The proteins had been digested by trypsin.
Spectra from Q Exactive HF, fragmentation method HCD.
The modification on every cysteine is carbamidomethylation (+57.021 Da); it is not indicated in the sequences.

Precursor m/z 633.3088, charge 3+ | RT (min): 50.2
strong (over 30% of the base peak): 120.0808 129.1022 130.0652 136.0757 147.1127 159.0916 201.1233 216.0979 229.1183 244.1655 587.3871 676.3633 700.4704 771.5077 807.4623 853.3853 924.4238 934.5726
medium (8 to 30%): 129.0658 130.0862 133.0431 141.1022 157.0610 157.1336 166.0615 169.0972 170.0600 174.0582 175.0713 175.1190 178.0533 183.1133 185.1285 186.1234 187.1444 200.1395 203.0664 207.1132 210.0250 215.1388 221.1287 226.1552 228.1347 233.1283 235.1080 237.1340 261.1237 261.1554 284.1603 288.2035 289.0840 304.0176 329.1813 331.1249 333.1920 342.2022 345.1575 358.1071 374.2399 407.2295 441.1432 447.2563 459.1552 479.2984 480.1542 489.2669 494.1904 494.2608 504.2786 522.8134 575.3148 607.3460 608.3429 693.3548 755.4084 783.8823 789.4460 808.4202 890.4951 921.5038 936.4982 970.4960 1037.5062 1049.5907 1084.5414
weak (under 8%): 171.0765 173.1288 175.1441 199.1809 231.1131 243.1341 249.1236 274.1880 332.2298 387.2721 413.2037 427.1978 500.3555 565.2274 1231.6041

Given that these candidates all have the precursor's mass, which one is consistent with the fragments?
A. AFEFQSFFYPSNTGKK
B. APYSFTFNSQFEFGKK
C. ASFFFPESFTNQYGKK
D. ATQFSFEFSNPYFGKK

B, APYSFTFNSQFEFGKK.

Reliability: very strong
Assignments:
120.0808: immonium F
129.1022: y(1)-H2O
130.0862: y(1)-NH3
136.0757: immonium Y
141.1022: a(2)
147.1127: y(1)
169.0972: b(2)
332.2298: y(3)
479.2984: y(4)
608.3429: y(5)
755.4084: y(6)
783.8823: y(13)(2+)
970.4960: y(8)
1084.5414: y(9)
1231.6041: y(10)
Probable second peptide in the scan: TNLESILSYPK/2 at m/z 632.84, with b(2) 216.0979, y(2) 244.1655, b(3) 329.1813, y(3) 407.2295, y(4) 494.2608, y(5) 607.3460, y(7) 807.4623, y(8) 936.4982, y(9) 1049.5907